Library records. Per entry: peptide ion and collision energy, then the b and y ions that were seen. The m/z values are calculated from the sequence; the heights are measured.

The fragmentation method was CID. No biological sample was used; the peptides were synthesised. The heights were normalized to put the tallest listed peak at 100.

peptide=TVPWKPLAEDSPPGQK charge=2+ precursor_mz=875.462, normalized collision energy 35
275.171   1 [y2]
298.176   1 [b3]
332.193   1 [y3]
429.204   3 [y8++]
429.246   3 [y4]
447.266   1 [b8++]
484.255   1 [b4]
521.264   1 [y10++]
526.298   9 [y5]
569.301   1 [b10++]
569.791   1 [y11++]
612.350   1 [b5]
613.330   29 [y6]
633.838   12 [y12++]
661.343   1 [b12++]
709.403   1 [b6]
709.869   1 [b13++]
726.878   1 [y13++]
728.357   5 [y7]
738.380   1 [b14++]
802.409   1 [b15++]
822.487   13 [b7]
824.938   3 [y15++]
857.400   19 [y8]
893.524   1 [b8]
928.437   4 [y9]
1022.567   1 [b9]
1041.521   1 [y10]
1137.594   19 [b10]
1138.574   100 [y11]
1224.626   5 [b11]
1266.669   7 [y12]
1321.679   1 [b12]
1418.731   1 [b13]
1452.748   2 [y13]
1475.753   1 [b14]
1549.801   4 [y14]
1603.812   1 [b15]

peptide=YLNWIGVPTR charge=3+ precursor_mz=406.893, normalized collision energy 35
138.587   1 [y2++]
175.119   1 [y1]
187.113   7 [y3++]
236.648   2 [y4++]
265.158   4 [y5++]
276.167   1 [y2]
277.155   2 [b2]
321.700   1 [y6++]
373.219   100 [y3]
391.198   2 [b3]
414.740   1 [y7++]
472.288   6 [y4]
528.303   1 [y9++]
529.309   46 [y5]
577.277   7 [b4]
642.393   1 [y6]
690.361   9 [b5]
747.382   46 [b6]
828.473   1 [y7]
846.451   4 [b7]

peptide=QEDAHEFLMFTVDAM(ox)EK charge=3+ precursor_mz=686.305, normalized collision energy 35
212.099   1 [y3++]
258.108   11 [b2]
276.155   2 [y2]
354.665   3 [y6++]
373.135   3 [b3]
405.189   11 [y7++]
423.191   14 [y3]
429.175   11 [b7++]
444.173   4 [b4]
478.723   27 [y8++]
485.717   25 [b8++]
494.228   29 [y4]
544.244   40 [y9++]
551.237   46 [b9++]
581.231   5 [b5]
600.786   20 [y10++]
609.255   100 [y5]
624.771   38 [b10++]
708.323   70 [y6]
710.274   8 [b6]
738.841   8 [y12++]
782.343   22 [b13++]
809.371   99 [y7]
817.861   8 [b14++]
857.342   16 [b7]
900.403   6 [y15++]
955.900   15 [b16++]
956.439   65 [y8]
964.924   2 [y16++]
970.427   16 [b8]
1087.480   22 [y9]
1101.467   22 [b9]
1200.564   4 [y10]
1248.535   5 [b10]
1347.632   4 [y11]
1349.583   2 [b11]

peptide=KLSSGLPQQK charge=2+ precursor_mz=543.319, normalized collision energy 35
237.140   1 [b5++]
242.186   12 [b2]
275.171   6 [y2]
307.187   1 [y5++]
329.218   3 [b3]
342.208   1 [b7++]
379.214   1 [y7++]
403.230   2 [y3]
406.237   2 [b8++]
416.250   2 [b4]
422.730   1 [y8++]
470.267   4 [b9++]
473.272   2 [b5]
479.272   2 [y9++]
500.283   75 [y4]
586.356   47 [b6]
613.367   5 [y5]
670.388   16 [y6]
683.409   4 [b7]
757.420   20 [y7]
811.467   16 [b8]
844.452   100 [y8]
939.526   15 [b9]
957.536   52 [y9]

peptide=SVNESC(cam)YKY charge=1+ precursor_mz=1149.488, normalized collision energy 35
430.193   18 [b4]
473.239   24 [y3]
517.225   14 [b5]
633.270   56 [y4]
677.256   30 [b6]
720.302   95 [y5]
840.319   84 [b7]
849.345   28 [y6]
963.388   100 [y7]
968.414   44 [b8]
1062.456   4 [y8]

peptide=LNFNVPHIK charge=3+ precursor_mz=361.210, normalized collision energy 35
147.113   5 [y1]
199.132   2 [y3++]
228.134   28 [b2]
247.658   10 [y4++]
260.197   4 [y2]
297.192   6 [y5++]
354.214   7 [y6++]
375.203   2 [b3]
397.256   2 [y3]
411.716   2 [b7++]
427.748   100 [y7++]
468.259   5 [b8++]
484.769   45 [y8++]
489.246   10 [b4]
494.309   43 [y4]
588.314   1 [b5]
593.377   8 [y5]
707.420   6 [y6]
822.426   1 [b7]
854.488   1 [y7]

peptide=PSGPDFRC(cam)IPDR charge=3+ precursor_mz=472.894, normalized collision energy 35
145.577   1 [y2++]
175.119   11 [y1]
185.092   6 [b2]
194.103   1 [y3++]
242.114   2 [b3]
290.146   1 [y2]
330.660   1 [y5++]
339.166   2 [b4]
379.185   1 [b7++]
387.199   5 [y3]
408.711   2 [y6++]
454.193   91 [b5]
459.200   2 [b8++]
482.245   2 [y7++]
500.283   1 [y4]
515.742   2 [b9++]
539.759   2 [y8++]
564.269   1 [b10++]
588.285   10 [y9++]
601.262   1 [b6]
616.796   85 [y10++]
621.782   18 [b11++]
660.312   100 [y11++]
660.313   100 [y5]
757.363   1 [b7]
816.414   1 [y6]
917.393   1 [b8]
1030.477   1 [b9]
1127.530   1 [b10]